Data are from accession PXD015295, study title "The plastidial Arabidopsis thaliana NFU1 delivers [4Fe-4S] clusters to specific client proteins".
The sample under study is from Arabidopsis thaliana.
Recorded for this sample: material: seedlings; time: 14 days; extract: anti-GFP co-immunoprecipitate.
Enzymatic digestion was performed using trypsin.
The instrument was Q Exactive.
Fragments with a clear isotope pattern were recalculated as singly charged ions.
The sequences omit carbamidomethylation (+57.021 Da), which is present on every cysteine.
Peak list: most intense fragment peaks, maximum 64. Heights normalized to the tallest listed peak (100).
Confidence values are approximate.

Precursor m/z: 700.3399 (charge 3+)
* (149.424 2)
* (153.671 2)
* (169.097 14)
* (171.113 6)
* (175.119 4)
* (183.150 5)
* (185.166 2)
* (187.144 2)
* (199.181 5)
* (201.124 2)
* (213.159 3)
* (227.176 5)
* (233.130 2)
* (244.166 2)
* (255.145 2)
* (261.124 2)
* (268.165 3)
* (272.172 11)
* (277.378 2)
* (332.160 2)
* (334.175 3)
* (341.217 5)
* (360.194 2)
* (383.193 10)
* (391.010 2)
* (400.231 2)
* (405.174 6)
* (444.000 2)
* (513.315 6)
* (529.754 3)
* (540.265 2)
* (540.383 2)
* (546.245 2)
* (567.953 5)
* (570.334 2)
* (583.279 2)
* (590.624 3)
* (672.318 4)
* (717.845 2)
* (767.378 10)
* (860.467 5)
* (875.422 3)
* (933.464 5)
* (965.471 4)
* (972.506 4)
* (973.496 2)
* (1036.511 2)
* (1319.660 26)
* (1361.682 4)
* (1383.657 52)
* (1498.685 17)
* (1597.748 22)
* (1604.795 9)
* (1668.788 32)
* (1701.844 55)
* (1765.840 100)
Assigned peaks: {"175.119": "y1 +R", "272.172": "y2 +P", "400.231": "y3 +Q", "513.315": "y4 +L", "1036.511": "y9", "1383.657": "y12 +PLD[+21.9819]", "1498.685": "y13 +D", "1597.748": "y14 +V", "1668.788": "y15 +A", "1765.840": "y16 +P", "171.113": "b2 +GI", "334.175": "b3 +Y", "255.145": "y2-17", "972.506": "y9-64", "1319.660": "y12-64", "1604.795": "y15-64", "1701.844": "y16-64", "169.097": "internal PA", "233.130": "internal YP-28", "261.124": "internal YP", "268.165": "internal PAV", "332.160": "internal YPA", "383.193": "internal PAVD"}
ID: GIYPAVDPLDSTSTM[+15.9949]LQPR plus a sodium ion in place of a proton (+21.982 Da), site not determined
Est. probability: 90%
From protein: ATP synthase subunit beta, chloroplastic (atpB, P19366)
Position in protein: 360-378
Organism: Arabidopsis thaliana
Observed mass: 2097.998 Da